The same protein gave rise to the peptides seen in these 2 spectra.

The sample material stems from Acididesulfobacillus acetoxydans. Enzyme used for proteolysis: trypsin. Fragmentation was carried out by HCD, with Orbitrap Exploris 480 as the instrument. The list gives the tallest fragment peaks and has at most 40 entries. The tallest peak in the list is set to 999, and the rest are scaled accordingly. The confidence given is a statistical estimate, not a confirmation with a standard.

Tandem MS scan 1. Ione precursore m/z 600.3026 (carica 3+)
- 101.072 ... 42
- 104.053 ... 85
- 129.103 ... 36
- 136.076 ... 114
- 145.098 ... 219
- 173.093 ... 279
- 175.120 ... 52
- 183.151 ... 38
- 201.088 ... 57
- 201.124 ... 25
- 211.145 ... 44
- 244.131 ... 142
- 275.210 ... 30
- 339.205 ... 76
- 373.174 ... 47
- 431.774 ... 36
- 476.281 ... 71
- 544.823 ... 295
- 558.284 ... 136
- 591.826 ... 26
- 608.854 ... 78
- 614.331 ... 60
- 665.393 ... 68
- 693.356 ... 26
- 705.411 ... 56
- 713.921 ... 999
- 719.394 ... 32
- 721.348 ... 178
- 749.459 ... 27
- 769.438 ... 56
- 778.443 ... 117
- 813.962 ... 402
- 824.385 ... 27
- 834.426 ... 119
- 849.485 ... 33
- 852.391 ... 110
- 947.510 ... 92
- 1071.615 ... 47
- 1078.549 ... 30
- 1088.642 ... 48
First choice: RQAMAYMLDEDTVKK - 0.99
What each peak is:
275.210	y2
719.394	y6
834.426	y7
947.510	y8
1078.549	y9
244.131	b4^2
558.284	b5
721.348	b6
852.391	b7
129.103	y1-H2O
693.356	a6
101.072	immonium Q
104.053	immonium M
136.076	immonium Y

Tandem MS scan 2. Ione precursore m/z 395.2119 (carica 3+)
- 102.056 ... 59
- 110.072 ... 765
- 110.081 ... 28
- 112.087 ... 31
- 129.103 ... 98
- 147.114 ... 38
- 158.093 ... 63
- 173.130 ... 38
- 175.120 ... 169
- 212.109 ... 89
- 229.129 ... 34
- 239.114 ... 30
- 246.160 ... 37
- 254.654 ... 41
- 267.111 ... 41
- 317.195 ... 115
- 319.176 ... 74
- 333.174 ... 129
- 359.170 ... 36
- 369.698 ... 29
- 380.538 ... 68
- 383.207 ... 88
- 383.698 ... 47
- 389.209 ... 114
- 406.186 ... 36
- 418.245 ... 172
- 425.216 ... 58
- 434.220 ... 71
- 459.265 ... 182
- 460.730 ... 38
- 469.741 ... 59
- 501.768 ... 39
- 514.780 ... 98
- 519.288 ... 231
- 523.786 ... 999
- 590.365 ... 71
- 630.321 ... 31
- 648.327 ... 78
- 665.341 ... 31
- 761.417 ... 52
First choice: HERIETTAAR - 0.99
What each peak is:
175.120	y1
246.160	y2
317.195	y3
418.245	y4
519.288	y5
648.327	y6
761.417	y7
459.265	y8^2
523.786	y9^2
267.111	b2
212.109	b3^2
665.341	b5
333.174	b5^2
383.698	b6^2
434.220	b7^2
469.741	b8^2
158.093	y1-NH3
229.129	y2-NH3
630.321	y6-H2O
514.780	y9-H2O^2
406.186	b3-NH3
425.216	b7-H2O^2
460.730	b8-H2O^2
239.114	a2
389.209	precursor-H2O^3
102.056	immonium E
110.072	immonium H
112.087	immonium R-NH3

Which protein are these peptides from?
Large ribosomal subunit protein bL17 (rplQ, A0A8S0W6V1).

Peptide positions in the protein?
HERIETTAAR (27-36), RQAMAYMLDEDTVKK (60-74).

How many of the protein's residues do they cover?
25 out of 113 residues (22%).